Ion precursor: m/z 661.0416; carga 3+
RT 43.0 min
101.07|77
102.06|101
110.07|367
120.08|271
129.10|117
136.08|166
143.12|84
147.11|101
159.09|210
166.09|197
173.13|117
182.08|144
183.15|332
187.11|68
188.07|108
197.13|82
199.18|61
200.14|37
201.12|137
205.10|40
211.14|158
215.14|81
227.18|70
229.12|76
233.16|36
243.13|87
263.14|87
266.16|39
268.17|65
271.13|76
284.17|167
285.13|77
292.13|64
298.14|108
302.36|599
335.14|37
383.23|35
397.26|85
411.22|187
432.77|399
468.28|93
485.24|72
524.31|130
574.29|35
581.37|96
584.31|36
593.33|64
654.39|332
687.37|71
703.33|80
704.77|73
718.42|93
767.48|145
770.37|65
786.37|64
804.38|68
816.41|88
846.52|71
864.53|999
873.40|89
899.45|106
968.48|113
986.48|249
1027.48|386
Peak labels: 102.06 immonium E; 110.07 immonium H; 129.10 y1-H2O; 136.08 immonium Y; 147.11 y1; 173.13 internal SI-CO; 183.15 a2; 199.18 internal II-CO; 201.12 internal SI; 211.14 b2; 215.14 internal EI-CO; 227.18 internal II; 243.13 internal EI; 266.16 y2-H2O; 268.17 internal PLG; 284.17 y2; 298.14 internal PAE; 383.23 a4; 397.26 y3; 411.22 b4; 432.77 y8^2; 468.28 internal PLGSI; 524.31 b5; 574.29 internal PAEIY; 581.37 internal PLGSII; 654.39 y6; 687.37 b6; 703.33 internal PAEIYE; 767.48 y7; 816.41 b7; 846.52 y8-H2O; 864.53 y8; 899.45 b8-H2O; 986.48 b9-H2O
Hits:
- IPAEIYETSIPLGSIIHK 0.99
PTMs: none
Elemental formula: C92H149N21O27
Error: +4.9 ppm
Bonds covered: 11 of 17
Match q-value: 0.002
Stretches of unproven order: I1-P2, A3-E4, T8-I10, G13-I15

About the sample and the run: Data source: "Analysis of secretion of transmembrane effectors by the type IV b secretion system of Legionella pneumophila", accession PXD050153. Source organism: Legionella pneumophila. The enzyme used for digestion was trypsin. Which instrument and fragmentation? Q Exactive and HCD.